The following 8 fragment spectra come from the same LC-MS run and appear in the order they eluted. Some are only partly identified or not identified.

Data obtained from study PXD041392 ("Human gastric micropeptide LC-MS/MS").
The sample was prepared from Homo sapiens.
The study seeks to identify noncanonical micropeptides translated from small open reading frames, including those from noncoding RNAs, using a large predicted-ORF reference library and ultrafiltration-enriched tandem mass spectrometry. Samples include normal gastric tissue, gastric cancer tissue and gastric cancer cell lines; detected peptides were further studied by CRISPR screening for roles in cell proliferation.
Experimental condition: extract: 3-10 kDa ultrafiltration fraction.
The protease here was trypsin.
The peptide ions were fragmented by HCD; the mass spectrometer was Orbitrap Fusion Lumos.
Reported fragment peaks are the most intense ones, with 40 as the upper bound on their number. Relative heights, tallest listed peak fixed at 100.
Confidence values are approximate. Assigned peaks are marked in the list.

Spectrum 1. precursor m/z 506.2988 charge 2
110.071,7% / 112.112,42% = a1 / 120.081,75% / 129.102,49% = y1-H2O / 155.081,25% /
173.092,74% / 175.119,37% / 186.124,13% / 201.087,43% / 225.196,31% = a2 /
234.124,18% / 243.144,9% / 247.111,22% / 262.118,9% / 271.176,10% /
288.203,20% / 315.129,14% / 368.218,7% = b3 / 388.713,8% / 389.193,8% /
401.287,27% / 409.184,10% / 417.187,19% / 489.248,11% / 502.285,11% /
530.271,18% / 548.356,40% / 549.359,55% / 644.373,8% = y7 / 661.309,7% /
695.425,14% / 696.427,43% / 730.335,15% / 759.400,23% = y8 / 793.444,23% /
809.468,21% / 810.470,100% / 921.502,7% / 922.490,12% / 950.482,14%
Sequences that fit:
1. (+26.02)-ILDAAGANLK	0.35

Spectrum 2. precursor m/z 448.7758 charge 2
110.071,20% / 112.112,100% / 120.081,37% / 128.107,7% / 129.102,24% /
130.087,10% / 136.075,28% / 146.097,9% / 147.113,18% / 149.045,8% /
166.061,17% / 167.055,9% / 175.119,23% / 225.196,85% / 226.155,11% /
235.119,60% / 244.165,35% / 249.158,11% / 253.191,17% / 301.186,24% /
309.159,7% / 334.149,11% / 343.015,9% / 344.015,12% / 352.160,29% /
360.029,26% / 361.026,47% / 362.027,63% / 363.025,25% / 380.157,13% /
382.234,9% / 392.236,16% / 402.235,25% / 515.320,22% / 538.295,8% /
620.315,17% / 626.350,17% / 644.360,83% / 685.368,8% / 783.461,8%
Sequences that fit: no peptide assigned

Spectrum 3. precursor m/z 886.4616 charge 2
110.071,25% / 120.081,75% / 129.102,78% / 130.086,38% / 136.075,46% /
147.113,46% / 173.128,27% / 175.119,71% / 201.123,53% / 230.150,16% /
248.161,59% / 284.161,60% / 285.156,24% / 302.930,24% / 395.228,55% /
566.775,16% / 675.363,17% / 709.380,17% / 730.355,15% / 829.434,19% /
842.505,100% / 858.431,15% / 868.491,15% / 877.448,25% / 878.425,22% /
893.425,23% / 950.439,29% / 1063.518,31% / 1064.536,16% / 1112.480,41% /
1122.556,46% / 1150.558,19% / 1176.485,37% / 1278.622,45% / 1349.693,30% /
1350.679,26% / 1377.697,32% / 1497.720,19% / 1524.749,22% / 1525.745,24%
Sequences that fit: unknown

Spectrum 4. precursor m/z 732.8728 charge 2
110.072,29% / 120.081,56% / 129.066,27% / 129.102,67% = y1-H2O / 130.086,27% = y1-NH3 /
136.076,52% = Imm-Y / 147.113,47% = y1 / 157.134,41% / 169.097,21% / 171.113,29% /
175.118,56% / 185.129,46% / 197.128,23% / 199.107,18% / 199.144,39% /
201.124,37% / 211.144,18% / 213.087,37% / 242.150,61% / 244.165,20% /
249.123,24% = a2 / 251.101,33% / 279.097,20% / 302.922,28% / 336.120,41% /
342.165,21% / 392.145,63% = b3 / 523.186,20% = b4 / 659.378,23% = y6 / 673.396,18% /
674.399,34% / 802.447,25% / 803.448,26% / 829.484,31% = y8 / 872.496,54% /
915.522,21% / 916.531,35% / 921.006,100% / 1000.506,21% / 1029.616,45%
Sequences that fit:
1. (+26.02)-YSDMIVAAIQAEK	0.35

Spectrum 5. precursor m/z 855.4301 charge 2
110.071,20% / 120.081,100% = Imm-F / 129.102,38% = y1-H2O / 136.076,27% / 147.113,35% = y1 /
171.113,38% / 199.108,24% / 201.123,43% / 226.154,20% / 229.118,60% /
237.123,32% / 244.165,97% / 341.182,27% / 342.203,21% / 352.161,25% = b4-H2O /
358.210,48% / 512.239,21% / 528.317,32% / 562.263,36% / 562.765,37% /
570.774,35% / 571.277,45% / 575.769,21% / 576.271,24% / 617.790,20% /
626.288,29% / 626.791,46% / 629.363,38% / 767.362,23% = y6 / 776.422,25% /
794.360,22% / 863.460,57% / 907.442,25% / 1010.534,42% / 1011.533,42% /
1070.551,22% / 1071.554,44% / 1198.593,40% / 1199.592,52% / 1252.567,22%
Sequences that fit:
1. (+26.02)-AANSLEAFIFETQDK	0.35

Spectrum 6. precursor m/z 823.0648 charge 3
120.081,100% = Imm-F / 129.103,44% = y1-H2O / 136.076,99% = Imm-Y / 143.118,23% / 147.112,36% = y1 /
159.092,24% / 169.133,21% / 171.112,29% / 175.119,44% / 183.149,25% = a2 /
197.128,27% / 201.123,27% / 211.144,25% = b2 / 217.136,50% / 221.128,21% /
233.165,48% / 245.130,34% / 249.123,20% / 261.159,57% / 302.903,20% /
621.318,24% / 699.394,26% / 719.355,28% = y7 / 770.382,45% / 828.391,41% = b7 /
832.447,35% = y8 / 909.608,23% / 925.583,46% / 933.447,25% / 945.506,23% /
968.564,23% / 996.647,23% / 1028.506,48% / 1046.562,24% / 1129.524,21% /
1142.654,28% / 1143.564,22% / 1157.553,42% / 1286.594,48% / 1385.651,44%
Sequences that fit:
1. IPFYGSYTEMDPVIIASEGVEK plus a sodium ion in place of a proton (+21.982 Da), site not determined	0.40

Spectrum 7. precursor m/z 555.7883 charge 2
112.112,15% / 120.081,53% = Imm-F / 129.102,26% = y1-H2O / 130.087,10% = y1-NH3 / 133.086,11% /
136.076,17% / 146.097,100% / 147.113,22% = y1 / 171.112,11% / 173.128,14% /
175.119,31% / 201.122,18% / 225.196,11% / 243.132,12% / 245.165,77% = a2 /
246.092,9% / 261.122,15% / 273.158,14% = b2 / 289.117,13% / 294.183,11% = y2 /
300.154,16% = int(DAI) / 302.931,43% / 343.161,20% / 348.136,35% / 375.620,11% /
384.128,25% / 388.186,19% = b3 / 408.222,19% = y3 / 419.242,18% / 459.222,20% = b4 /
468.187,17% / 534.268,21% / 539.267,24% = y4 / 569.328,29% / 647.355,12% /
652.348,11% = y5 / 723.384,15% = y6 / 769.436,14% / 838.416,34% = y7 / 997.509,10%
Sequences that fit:
1. (+26.02)-VFDAIMNFK	0.90

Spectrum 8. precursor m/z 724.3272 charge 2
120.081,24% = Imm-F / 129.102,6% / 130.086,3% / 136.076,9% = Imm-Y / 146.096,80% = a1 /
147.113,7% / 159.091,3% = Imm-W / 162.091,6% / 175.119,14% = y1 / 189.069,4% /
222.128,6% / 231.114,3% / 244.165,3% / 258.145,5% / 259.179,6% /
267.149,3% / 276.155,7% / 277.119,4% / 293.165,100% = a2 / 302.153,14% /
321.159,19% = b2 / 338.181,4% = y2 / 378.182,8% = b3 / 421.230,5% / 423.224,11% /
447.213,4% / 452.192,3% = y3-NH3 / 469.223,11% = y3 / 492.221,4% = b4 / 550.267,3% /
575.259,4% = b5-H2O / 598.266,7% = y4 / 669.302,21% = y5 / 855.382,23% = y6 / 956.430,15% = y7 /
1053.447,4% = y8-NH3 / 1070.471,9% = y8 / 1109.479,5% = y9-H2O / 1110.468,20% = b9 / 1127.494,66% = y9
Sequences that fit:
1. (+26.02)-FFGNTWAEMYR	0.75